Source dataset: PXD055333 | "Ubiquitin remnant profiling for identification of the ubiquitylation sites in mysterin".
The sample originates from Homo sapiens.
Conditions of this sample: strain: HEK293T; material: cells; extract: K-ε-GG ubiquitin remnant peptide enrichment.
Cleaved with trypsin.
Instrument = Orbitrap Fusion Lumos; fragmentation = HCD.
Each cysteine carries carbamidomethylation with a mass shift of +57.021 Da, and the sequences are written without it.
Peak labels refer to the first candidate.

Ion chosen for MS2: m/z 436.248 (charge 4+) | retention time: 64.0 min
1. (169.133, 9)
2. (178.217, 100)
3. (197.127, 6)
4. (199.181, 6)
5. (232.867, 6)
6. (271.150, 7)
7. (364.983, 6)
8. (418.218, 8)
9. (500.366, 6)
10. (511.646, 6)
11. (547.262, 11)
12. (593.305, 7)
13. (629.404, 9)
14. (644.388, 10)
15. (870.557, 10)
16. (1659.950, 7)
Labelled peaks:
y4: 644.388
y6 +LL: 870.557
b3 +RGG: 271.150
b4 +F: 418.218
b5 +E: 547.262
Sequences that fit:
1. RGGFEEPVLLK(gg)NIR | probable
PTMs: a diglycine remnant of ubiquitin on K11; Theoretical neutral mass: 1740.9635 Da; Explained intensity: 21%; Backbone bonds with an ion: 5 of 13; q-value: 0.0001; From protein: Deoxynucleoside triphosphate triphosphohydrolase SAMHD1 (SAMHD1, Q9Y3Z3); Protein positions: 56-69; Taxon: Homo sapiens; Measured neutral mass: 1740.963 Da; Residues whose order the peaks leave open: R1-G3, E6-V8, K11-R14